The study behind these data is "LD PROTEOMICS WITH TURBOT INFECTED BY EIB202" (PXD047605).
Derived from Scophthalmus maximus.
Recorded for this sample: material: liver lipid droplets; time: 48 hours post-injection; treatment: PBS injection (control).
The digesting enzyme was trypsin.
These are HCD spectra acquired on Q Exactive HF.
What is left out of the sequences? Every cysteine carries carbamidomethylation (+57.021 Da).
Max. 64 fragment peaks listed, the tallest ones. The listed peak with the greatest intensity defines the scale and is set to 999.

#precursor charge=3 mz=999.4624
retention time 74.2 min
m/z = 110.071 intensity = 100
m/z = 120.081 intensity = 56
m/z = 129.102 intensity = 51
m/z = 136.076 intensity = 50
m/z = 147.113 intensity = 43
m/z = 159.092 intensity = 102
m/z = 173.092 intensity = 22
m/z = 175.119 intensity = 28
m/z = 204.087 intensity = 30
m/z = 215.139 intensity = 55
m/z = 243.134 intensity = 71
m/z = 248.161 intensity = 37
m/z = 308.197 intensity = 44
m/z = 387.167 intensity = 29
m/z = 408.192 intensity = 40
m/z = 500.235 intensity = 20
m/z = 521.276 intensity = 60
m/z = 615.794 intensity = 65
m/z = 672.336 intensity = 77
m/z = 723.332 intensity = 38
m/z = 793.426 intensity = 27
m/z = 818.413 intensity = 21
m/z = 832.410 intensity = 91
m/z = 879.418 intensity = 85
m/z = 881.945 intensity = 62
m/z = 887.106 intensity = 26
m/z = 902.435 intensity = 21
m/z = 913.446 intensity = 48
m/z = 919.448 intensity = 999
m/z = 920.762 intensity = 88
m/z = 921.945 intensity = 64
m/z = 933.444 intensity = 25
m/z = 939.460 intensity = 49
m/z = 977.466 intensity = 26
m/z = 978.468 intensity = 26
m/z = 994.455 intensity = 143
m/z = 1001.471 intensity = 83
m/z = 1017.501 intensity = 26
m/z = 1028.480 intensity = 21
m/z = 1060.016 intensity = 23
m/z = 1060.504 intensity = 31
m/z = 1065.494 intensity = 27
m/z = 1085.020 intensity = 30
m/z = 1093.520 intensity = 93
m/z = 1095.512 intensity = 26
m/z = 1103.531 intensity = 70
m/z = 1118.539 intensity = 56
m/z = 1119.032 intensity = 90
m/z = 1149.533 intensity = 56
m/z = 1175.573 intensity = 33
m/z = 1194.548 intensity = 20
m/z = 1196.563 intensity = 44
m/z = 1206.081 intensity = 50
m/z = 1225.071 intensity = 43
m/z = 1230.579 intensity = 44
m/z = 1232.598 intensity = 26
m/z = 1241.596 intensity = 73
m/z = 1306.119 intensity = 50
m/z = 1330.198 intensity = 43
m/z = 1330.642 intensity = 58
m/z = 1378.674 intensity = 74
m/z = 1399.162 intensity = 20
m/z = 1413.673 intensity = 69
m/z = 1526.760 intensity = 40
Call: AEWEALELTDHHWALESVEEDLMSR, 0.90
Molecular formula: C131H194N34O45S
Error: -0.1 ppm
Intensity explained: 13%
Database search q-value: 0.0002
Source protein: ER membrane protein complex subunit 3 (emc3, A0A2U9BFR7)
Location: 220-244
Taxon: Scophthalmus maximus
Peak assignments: 110.071 immonium H | 159.092 immonium W | 173.092 a2 | 175.119 y1 | 387.167 b3 | 977.466 y16^2+ | 978.468 y8 | 1065.494 y9 | 1194.548 y10 | 1196.563 y20-H2O^2+ | 1232.598 y21-NH3^2+ | 1378.674 y12